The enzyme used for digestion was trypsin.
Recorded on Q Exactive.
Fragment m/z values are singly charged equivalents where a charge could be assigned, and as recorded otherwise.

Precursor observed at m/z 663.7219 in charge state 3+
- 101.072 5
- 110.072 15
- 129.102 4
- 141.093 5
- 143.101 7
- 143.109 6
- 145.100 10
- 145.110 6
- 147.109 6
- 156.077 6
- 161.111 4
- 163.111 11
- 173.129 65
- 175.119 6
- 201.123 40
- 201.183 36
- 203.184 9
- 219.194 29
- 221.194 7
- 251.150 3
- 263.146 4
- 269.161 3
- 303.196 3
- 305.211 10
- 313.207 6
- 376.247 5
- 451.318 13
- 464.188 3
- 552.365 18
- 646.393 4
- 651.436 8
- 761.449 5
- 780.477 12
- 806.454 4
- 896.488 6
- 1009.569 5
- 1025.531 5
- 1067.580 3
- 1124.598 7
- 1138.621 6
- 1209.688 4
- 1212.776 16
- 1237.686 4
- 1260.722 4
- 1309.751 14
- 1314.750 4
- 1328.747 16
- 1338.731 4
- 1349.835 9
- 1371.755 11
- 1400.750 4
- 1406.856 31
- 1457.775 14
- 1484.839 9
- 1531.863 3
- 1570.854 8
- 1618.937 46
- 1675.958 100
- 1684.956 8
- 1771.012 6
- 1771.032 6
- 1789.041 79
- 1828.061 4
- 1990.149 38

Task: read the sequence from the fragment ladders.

Precursor m/z 663.7219, charge 3+, neutral mass 1988.144 Da.

y ions in order from the C-terminus, measured from water plus a proton (19.018):
y1 451.318: +432.300 = K(+304.21)
y2 552.365: +101.047 = T
y3 651.436: +99.071 = V
y4 780.477: +129.041 = E
y5 1212.776: +432.299 = K(+304.21)
y6 1349.835: +137.059 = H
y7 1406.856: +57.021 = G
y9 1618.937: +212.081 = perhaps D + P (order unknown)
y10 1675.958: +57.021 = G
y11 1789.041: +113.083 = L/I
The gap from the last y ion to the whole peptide (MH+) is 200.11, which corresponds to perhaps L/I + S, or T + V (order unknown)

b ladder (N-terminus first), start = proton (1.007):
b2 201.123: +200.116 = perhaps L/I + S, or T + V (order unknown)
b(n) 1209.688: +1008.565 = a gap that this step does not resolve
b(n) 1338.731: +129.043 = E
Step from the last b ion to MH+ less water: 632.41 = a gap that this step does not resolve

Result: [gap 200.116]LG[gap 212.081]GHK[+304.2054]EVTK[+304.2054], incomplete where a mass is shown. L = Leu or Ile.

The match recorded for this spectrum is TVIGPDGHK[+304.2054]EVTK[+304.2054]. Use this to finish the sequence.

200.116: TV, 200.116 by calculation
212.081: PD, 212.080 by calculation
Calculated mass 1988.152 Da; observed 1988.144 Da.

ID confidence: secure, 99%
Fragment matches:
451.318  y_1
552.365  y_2
651.436  y_3
780.477  y_4
1212.776  y_5
1349.835  y_6
1406.856  y_7
761.449  y_8^2+
1618.937  y_9
1675.958  y_10
1789.041  y_11
201.123  b_2
1209.688  b_9
1338.731  b_10
1771.032  y_11-18
173.129  a_2
110.072  H immonium
305.211  intact tag